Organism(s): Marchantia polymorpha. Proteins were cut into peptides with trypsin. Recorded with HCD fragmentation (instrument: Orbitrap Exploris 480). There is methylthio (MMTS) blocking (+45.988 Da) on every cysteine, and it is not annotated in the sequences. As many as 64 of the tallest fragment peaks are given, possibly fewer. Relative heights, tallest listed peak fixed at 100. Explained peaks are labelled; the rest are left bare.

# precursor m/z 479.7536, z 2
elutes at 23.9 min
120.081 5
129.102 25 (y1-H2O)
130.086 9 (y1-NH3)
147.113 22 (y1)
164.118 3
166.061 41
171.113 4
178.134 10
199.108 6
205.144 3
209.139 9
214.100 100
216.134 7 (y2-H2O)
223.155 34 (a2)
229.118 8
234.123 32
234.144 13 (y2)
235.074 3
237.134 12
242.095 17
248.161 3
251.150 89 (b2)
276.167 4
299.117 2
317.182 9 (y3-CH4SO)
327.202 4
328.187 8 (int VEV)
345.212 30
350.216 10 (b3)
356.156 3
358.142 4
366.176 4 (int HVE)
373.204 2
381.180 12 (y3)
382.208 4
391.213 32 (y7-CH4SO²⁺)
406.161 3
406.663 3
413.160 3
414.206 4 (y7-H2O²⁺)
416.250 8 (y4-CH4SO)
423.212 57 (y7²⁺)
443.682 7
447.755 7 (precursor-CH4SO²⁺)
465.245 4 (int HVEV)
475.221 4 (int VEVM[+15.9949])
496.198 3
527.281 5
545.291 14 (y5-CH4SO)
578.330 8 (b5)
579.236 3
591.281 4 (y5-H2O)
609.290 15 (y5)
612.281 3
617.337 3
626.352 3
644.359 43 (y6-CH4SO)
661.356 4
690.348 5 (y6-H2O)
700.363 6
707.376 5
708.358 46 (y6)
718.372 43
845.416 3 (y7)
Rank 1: LHVEVM[+15.9949]SK
Assignment confidence: secure
Elemental formula: C41H71N11O13S
Precursor mass error: -2.8 ppm
Matched intensity: 55%
Backbone bonds with an ion: 6 of 7
Measured neutral mass: 957.493 Da
Order not fixed by the main ion series: E4-V5